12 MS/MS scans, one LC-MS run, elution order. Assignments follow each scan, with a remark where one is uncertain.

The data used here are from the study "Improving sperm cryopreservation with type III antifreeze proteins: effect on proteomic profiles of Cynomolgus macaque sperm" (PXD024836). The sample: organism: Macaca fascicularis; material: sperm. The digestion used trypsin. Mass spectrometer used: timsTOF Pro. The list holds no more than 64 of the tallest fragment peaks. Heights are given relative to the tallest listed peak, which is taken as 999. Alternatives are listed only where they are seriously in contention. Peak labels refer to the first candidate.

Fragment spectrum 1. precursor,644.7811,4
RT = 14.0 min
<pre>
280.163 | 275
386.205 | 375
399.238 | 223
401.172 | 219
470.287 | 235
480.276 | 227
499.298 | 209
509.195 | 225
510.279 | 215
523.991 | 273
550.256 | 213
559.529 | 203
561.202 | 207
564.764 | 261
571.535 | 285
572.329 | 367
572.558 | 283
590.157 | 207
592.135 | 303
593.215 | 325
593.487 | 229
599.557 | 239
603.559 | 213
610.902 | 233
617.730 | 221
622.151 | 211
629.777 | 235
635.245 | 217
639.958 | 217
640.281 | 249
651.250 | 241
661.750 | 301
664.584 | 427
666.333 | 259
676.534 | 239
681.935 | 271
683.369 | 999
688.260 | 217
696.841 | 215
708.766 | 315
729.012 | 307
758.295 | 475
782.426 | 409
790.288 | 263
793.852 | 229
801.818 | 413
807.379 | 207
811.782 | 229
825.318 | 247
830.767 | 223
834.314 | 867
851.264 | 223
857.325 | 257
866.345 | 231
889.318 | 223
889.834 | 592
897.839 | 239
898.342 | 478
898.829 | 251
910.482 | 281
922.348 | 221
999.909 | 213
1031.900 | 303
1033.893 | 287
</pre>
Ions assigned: 866.345 -> y7, 635.245 -> y10++, 708.766 -> y11++, 790.288 -> y12++, 897.839 -> y14++, 683.369 -> b7, 782.426 -> b8, 910.482 -> b9, 758.295 -> y12-CH4SO++, 825.318 -> y13-NH3++, 889.318 -> y14-NH3++, 280.163 -> b3-H2O, 480.276 -> b5-H2O, 666.333 -> b7-NH3, 640.281 -> prec-H2O++++, 898.342 -> y14++ isotope
Best match: PISSIGQVQSYM(ox)EHHC(cam)NNSTDR
Estimated confidence: fairly confident
PTMs: oxidation on M12 and carbamidomethylation on C16; Observed mass: 2575.095 Da; Residues the ladder does not order: P1-Q7, E13-H15, C16-R22

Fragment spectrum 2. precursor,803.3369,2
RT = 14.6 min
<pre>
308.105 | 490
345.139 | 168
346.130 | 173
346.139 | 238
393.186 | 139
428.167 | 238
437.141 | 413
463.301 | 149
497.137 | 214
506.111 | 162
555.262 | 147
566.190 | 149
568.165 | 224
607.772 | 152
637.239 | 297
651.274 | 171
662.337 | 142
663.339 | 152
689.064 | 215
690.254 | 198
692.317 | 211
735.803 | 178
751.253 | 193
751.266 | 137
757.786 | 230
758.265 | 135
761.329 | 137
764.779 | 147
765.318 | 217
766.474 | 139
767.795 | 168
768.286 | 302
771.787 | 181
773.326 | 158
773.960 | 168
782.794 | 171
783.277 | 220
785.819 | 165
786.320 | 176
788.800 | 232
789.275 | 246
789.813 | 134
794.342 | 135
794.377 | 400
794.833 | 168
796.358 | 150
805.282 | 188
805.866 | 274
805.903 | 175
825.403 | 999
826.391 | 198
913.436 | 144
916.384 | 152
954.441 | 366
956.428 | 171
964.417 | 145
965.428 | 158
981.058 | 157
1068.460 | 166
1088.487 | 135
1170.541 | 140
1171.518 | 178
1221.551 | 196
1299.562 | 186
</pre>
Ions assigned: 662.337 -> y7, 825.403 -> y8, 954.441 -> y9, 308.105 -> b2, 437.141 -> b3, 794.342 -> prec-H2O++, 794.833 -> prec-NH3++, 345.139 -> int ETN
Best match: FC(cam)ETNEYGGNSLSK
Estimated confidence: leaning
Observed mass: 1604.659 Da

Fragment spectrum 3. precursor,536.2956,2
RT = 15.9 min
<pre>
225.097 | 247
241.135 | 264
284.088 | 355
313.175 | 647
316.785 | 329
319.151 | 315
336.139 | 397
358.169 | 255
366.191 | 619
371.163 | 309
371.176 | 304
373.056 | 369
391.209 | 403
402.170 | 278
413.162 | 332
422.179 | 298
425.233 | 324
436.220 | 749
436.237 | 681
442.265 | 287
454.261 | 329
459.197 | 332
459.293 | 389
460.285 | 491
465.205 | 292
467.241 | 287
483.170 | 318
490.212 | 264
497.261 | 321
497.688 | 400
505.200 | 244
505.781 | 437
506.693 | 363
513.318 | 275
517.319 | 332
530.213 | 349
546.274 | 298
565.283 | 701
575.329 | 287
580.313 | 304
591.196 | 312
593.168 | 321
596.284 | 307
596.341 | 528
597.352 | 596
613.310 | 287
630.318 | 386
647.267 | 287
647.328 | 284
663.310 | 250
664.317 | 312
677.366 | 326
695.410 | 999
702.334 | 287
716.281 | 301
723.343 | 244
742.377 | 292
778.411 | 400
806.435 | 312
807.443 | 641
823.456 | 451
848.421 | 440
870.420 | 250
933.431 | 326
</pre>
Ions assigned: 459.293 -> y4, 596.341 -> y5, 695.410 -> y6, 613.310 -> b5, 442.265 -> y4-NH3, 454.261 -> y8-NH3++, 596.284 -> b5-NH3
Best match: FTQVHQAIK
Estimated confidence: tentative
Observed mass: 1070.577 Da

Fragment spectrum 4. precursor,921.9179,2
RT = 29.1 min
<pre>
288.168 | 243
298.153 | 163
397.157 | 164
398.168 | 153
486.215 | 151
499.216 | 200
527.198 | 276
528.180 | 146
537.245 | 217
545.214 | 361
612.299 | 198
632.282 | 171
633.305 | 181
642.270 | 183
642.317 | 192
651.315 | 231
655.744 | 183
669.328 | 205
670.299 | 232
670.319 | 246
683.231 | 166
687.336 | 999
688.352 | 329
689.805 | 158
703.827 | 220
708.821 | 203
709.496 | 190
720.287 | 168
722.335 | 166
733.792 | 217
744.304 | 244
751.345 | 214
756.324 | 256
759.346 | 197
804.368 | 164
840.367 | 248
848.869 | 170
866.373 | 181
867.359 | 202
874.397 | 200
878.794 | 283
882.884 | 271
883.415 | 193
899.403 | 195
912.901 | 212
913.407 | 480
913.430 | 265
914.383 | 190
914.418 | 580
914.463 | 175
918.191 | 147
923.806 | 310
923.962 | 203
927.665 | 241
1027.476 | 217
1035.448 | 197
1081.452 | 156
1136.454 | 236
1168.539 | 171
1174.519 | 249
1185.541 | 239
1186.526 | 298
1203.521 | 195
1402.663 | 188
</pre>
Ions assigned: 669.328 -> y5, 1027.476 -> y8, 1185.541 -> y10, 545.214 -> b5, 1174.519 -> b11, 848.869 -> b15++, 651.315 -> y5-H2O, 527.198 -> b5-H2O, 913.407 -> prec-NH3++
Best match: DLNSDIGTDKDPE(-h2o)QWK
Estimated confidence: doubtful
Also possible: DLNSDIGTD(-h2o)KDPEQWK [doubtful]; DLNSDIGTDKD(-h2o)PEQWK [doubtful]
The peaks do not settle the modification site.
Observed mass: 1841.821 Da

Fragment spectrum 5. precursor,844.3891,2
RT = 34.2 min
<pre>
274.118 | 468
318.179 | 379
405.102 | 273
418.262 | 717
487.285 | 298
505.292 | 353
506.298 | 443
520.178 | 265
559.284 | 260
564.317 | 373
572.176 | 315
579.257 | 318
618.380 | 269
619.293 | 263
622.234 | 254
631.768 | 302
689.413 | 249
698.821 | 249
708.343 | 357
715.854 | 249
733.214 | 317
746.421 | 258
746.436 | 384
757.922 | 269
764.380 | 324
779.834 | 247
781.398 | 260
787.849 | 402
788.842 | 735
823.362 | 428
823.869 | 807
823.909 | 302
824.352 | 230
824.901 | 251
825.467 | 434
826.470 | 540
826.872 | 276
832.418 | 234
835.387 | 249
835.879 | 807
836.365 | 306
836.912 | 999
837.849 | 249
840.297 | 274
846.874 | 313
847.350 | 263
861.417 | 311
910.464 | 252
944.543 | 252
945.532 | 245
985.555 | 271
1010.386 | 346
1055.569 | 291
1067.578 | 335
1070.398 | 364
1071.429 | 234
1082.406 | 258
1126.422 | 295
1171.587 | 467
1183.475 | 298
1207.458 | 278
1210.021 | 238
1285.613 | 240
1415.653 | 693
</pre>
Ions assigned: 418.262 -> y4, 505.292 -> y5, 618.380 -> y6, 689.413 -> y7, 746.436 -> y8, 944.543 -> y10, 1055.569 -> y11, 1285.613 -> y13, 787.849 -> y15++, 274.118 -> b2, 1070.398 -> b10, 1183.475 -> b11, 487.285 -> y5-H2O, 825.467 -> y9-H2O, 826.470 -> y9-NH3, 698.821 -> y14-H2O++, 835.387 -> prec-H2O++, 835.879 -> prec-NH3++, 405.102 -> int C(cam)ED
Best match: LC(cam)EDDE(-h2o)TPGALSGLTK
Estimated confidence: tentative
Also possible: LC(cam)ED(-h2o)DETPGALSGLTK [doubtful]; LC(cam)EDD(-h2o)ETPGALSGLTK [doubtful]; LC(cam)EDDET(-h2o)PGALSGLTK [doubtful]
The peaks do not settle the modification site.
Observed mass: 1686.764 Da

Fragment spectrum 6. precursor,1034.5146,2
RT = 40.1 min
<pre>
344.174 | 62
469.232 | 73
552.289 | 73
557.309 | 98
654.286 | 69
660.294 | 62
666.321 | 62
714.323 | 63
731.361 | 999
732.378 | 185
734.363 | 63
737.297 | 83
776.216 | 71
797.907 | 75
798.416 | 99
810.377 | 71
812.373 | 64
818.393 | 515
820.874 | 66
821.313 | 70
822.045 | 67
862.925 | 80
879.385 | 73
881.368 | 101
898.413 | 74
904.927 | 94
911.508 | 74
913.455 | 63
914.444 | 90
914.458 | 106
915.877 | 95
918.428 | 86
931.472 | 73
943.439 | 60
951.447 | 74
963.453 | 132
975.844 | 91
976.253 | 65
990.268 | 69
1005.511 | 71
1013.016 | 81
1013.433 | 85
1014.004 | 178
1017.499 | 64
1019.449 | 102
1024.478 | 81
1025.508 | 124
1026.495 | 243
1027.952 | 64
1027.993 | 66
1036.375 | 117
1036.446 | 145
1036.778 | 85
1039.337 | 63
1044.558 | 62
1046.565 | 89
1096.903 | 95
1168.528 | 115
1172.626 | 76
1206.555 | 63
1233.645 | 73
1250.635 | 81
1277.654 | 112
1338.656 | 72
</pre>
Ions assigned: no assignments
Best match: no peptide assigned
Observed mass: 2067.015 Da

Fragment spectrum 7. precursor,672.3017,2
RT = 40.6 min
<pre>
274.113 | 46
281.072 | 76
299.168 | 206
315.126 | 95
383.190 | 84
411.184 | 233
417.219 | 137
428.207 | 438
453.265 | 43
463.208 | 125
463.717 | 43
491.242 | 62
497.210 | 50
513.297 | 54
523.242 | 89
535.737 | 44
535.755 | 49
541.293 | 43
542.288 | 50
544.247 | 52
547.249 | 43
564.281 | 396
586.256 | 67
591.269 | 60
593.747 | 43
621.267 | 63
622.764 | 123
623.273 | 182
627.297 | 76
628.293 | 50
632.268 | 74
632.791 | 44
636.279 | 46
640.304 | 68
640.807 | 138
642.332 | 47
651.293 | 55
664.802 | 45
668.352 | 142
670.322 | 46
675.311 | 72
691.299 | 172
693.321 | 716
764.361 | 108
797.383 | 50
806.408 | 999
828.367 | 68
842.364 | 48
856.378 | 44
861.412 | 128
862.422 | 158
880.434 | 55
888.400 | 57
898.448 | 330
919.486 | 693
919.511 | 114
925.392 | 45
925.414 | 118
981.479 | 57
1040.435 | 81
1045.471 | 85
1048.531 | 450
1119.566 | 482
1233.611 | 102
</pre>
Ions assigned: 544.247 -> y4, 691.299 -> y5, 828.367 -> y6, 925.414 -> y7, 463.208 -> y7++, 1040.435 -> y8, 622.764 -> y10++, 764.361 -> y6-CH4SO, 861.412 -> y7-CH4SO
Best match: VGFDPHFSYM(ox)K
Estimated confidence: fairly confident
PTMs: oxidation on M10; Observed mass: 1342.589 Da; Residues the ladder does not order: G2-F3, S8-K11

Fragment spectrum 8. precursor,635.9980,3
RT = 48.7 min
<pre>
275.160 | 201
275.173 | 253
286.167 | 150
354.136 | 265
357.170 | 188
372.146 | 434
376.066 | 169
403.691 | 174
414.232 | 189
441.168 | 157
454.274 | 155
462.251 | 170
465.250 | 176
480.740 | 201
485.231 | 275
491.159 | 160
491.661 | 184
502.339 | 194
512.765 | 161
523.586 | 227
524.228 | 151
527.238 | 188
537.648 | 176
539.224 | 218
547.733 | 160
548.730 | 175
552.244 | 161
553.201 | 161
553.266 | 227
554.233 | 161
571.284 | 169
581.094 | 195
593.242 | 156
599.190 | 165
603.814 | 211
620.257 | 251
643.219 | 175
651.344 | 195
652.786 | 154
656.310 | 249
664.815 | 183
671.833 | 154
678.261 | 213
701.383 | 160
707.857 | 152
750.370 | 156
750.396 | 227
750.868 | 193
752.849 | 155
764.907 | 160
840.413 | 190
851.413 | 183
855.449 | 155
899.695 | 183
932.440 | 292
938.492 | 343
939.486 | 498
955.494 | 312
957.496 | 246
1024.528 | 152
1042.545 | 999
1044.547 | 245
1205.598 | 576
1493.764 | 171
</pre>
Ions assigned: 275.173 -> y3, 1042.545 -> y10, 1205.598 -> y11, 414.232 -> b4, 701.383 -> b7, 938.492 -> y9-NH3, 1024.528 -> y10-H2O, 512.765 -> y10-H2O++, 651.344 -> y12-NH3++
Best match: VVSQSSIYSQT(-h2o)ENLIAGK
Estimated confidence: doubtful
Also possible: VVSQSSIYSQTE(-h2o)NLIAGK [doubtful]
The peaks do not settle the modification site.
Observed mass: 1904.972 Da

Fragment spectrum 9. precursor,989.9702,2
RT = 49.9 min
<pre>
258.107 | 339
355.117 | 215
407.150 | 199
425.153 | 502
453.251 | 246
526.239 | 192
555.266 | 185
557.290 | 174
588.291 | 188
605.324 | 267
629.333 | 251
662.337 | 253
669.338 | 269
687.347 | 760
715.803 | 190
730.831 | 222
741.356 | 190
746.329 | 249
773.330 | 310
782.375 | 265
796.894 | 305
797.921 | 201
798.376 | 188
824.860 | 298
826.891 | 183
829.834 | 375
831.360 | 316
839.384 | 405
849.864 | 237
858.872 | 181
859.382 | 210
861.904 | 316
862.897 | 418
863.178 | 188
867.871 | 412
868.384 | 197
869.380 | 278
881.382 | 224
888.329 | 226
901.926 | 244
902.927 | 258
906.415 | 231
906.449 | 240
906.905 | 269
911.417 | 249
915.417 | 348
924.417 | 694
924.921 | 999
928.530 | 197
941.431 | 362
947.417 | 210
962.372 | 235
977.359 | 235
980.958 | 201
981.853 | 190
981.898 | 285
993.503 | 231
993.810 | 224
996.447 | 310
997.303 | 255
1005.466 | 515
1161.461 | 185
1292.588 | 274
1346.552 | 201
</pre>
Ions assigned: 687.347 -> y6, 796.894 -> y14++, 258.107 -> b2, 1292.588 -> b11, 867.871 -> b15++, 924.417 -> b16++, 669.338 -> y6-H2O, 798.376 -> y7-H2O, 858.872 -> b15-H2O++, 915.417 -> b16-H2O++, 980.958 -> prec-H2O++, 924.921 -> b16++ isotope
Best match: EQEPEPKPDLEPEQ(deam)SLI
Estimated confidence: doubtful
Observed mass: 1977.926 Da

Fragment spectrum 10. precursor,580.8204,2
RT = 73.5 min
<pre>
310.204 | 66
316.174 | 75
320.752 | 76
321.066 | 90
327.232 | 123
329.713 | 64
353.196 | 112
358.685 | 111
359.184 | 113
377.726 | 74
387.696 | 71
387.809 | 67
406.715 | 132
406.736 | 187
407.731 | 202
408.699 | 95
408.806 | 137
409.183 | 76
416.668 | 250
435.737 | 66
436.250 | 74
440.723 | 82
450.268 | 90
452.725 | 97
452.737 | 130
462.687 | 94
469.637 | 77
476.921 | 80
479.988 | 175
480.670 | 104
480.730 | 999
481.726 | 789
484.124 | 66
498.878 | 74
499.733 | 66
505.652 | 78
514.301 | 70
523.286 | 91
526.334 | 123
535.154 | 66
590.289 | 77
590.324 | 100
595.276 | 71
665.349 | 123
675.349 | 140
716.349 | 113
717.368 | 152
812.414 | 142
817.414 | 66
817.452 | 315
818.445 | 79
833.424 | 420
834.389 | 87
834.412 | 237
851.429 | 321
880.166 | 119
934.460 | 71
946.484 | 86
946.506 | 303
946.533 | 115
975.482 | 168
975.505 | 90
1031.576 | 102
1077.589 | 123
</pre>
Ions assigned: no assignments
Best match: unassigned
Observed mass: 1159.626 Da

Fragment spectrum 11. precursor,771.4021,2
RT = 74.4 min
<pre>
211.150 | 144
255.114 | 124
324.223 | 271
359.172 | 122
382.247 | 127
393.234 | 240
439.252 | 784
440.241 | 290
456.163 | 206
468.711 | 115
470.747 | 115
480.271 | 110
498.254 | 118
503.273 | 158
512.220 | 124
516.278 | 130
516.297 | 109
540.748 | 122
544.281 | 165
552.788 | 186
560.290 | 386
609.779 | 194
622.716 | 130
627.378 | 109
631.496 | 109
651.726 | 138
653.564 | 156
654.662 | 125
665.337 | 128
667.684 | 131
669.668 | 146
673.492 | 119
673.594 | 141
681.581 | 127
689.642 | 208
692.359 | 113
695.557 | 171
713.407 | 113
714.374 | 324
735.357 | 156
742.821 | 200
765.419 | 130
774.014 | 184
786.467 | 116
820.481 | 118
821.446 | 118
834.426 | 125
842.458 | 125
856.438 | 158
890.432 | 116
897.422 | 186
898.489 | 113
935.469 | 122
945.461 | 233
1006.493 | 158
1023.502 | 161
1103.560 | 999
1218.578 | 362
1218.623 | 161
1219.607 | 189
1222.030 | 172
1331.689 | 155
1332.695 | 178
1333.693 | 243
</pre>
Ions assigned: 503.273 -> y4, 560.290 -> y5, 935.469 -> y8, 1006.493 -> y9, 1103.560 -> y10, 1218.578 -> y11, 1331.689 -> y12, 324.223 -> b3, 439.252 -> b4, 714.374 -> y13-NH3++, 1332.695 -> y12 isotope, 1333.693 -> y12 2nd isotope
Best match: PILDPADFLGLQDK
Estimated confidence: leaning
Observed mass: 1540.790 Da

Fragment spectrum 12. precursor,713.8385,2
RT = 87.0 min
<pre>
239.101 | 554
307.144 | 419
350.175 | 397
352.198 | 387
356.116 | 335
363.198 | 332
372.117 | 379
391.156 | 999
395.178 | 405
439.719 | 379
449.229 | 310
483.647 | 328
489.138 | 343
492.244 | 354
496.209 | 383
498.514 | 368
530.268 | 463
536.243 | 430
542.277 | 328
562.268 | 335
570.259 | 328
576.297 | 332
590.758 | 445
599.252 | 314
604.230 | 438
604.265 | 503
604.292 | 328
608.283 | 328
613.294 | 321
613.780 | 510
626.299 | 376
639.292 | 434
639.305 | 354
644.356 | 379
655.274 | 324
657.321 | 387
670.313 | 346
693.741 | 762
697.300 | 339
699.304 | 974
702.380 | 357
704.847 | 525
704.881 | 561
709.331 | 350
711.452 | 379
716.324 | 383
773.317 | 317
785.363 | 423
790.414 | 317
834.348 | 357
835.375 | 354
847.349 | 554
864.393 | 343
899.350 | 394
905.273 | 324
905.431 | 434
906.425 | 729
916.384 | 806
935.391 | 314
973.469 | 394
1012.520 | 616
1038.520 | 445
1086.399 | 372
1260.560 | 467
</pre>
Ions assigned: 391.156 -> b3, 716.324 -> b6, 847.349 -> b7, 699.304 -> b6-NH3, 916.384 -> b8-H2O, 704.847 -> prec-H2O++
Best match: FNEPLDMSLFTL
Estimated confidence: tentative
Observed mass: 1425.662 Da